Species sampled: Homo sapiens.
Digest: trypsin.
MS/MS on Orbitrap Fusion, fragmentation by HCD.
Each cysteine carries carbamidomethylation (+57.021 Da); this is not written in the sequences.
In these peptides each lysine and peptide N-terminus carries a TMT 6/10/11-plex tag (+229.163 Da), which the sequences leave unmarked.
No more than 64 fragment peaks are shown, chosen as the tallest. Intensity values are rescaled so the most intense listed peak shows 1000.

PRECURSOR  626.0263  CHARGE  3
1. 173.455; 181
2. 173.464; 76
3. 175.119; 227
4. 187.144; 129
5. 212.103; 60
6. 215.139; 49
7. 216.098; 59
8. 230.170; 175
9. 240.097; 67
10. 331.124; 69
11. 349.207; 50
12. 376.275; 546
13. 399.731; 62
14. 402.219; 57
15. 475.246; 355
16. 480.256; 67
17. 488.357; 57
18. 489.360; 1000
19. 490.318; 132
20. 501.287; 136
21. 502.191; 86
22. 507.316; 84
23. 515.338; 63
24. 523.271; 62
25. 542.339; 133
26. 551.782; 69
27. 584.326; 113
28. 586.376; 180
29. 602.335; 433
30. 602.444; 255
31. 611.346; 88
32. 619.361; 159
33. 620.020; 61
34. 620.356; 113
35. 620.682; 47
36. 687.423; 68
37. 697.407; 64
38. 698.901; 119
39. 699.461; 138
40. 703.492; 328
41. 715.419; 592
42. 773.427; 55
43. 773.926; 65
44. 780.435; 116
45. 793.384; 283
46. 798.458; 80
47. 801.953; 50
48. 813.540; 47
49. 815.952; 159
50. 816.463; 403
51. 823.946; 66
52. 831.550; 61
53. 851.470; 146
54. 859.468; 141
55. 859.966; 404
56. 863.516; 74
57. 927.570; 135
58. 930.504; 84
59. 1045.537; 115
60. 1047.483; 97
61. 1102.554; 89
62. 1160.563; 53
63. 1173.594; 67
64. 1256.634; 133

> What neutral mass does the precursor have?
1875.057 Da, i.e. (m/z − 1.00728) × 3.

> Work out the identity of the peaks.
175.119: y1; 480.256: y4; 793.384: y7; 475.246: y8^2; 773.427: y14^2; 515.338: b3; 586.376: b4; 699.461: b5; 927.570: b7; 542.339: b8^2; 698.901: b11^2; 780.435: b12^2; 815.952: b13^2; 851.470: b14^2; 1047.483: y9-NH3; 1160.563: y10-NH3; 620.020: parent-H2O^3; 230.170: whole tag; 620.356: parent-H2O^3+i; 773.926: y14^2+i

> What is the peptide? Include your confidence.
TALALLDRPSEYAAR [very likely, 90%]
Likely interfering peptide: GDVTITNDGATILK [z=3] - 376.275: y1; 402.219: b2; 489.360: y2; 501.287: b3; 602.335: b4; 602.444: y3; 703.492: y4; 715.419: b5; 816.463: b6; 831.550: y6; 930.504: b7; 1045.537: b8; 1102.554: b9; 1173.594: b10